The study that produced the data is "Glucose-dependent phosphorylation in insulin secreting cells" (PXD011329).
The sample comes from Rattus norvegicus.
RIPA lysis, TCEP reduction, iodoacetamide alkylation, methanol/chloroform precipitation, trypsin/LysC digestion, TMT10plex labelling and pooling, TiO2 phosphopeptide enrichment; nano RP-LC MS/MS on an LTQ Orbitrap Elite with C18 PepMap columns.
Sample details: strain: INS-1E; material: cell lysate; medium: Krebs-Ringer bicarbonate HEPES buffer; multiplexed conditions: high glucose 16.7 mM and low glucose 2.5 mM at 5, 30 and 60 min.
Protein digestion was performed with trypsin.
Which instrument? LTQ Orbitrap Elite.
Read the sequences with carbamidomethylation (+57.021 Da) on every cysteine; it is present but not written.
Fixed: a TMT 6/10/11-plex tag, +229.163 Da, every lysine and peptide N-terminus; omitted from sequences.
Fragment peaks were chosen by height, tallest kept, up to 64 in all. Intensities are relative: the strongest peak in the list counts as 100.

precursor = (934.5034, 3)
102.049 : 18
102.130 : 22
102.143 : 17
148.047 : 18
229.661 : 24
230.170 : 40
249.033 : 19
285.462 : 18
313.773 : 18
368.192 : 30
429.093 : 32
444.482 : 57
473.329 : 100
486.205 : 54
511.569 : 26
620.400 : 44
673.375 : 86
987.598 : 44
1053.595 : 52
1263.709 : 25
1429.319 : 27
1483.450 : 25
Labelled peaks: 473.329 -> y2 +PK | 620.400 -> y3 +F | 987.598 -> y7 | 673.375 -> b4 | 1053.595 -> b8 | 1263.709 -> b10 +PI | 368.192 -> PNGV internal | 486.205 -> PICD internal | 230.170 -> intact tag
Rank 1: VQTDPPSVPICDLYPNGVFPK
Probability: 0.90
Runners-up: nothing close
Bond coverage: 6 of 20
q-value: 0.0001
Observed mass: 2800.488 Da